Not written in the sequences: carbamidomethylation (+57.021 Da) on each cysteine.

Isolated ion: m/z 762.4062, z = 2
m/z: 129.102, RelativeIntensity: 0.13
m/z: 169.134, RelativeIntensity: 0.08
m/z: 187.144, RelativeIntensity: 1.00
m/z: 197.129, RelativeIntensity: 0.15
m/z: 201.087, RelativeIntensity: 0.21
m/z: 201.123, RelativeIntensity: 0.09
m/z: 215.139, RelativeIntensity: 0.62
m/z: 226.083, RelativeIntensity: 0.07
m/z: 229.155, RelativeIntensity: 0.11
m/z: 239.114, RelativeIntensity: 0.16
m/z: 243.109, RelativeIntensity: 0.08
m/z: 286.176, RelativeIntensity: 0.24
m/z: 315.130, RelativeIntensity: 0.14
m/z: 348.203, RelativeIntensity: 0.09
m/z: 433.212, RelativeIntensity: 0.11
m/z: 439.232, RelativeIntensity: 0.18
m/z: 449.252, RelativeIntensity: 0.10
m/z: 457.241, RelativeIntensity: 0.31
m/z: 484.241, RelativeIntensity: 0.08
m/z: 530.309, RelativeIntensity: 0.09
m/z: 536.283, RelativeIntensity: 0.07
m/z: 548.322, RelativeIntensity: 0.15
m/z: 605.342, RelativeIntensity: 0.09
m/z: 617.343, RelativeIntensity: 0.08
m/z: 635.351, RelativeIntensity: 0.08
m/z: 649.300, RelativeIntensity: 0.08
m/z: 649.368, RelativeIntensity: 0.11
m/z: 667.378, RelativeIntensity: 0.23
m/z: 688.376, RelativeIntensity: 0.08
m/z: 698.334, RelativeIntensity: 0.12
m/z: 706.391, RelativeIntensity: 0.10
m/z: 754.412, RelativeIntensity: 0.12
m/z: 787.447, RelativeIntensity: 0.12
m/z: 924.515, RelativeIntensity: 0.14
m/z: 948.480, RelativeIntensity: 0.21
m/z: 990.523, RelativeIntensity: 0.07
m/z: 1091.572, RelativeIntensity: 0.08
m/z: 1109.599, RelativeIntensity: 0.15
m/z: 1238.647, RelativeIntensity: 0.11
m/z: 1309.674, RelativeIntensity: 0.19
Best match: TLAENAGLSPIHTVT (99%)
PTMs: none
Theoretical neutral mass: 1522.7991 Da
Error: -0.8 ppm
Backbone bonds with an ion: 7 of 14
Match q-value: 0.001
Neutral mass: 1522.798 Da
Cleavage: one end was not made by the enzyme
Labelled peaks: y4 at 457.24; y6 at 667.38; y7 at 754.41; y9 at 924.52; y11 at 1109.60; y12 at 1238.65; y13 at 1309.67; b2 at 215.14; b3 at 286.18; y2-18 at 201.12; y4-18 at 439.23; y6-18 at 649.37; b2-18 at 197.13; a2 at 187.14; internal AE at 201.09; internal HT at 239.11; internal NAG at 243.11; internal AEN at 315.13; internal PIH at 348.20; internal PIHT at 449.25; internal PIHTV at 548.32

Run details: Sample organism: Caenorhabditis elegans. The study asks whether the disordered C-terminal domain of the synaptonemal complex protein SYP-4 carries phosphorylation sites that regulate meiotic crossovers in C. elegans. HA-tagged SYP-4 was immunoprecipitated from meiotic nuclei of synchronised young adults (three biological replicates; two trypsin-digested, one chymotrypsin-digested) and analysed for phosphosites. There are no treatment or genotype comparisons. Recorded for this sample: strain: syp-4::ha(ie29); gfp::cosa-1(meIs8); genotype: HA-tagged SYP-4, GFP-tagged COSA-1; material: meiotic nuclei from germline; time: young adult (48 hours after L1); medium: peptone-enriched nematode growth medium with E. coli OP50; treatment: bait: anti-HA antibody (SYP-4::HA); extract: anti-HA immunoprecipitation, in-gel digestion. The protein sample was treated with chymotrypsin for digestion.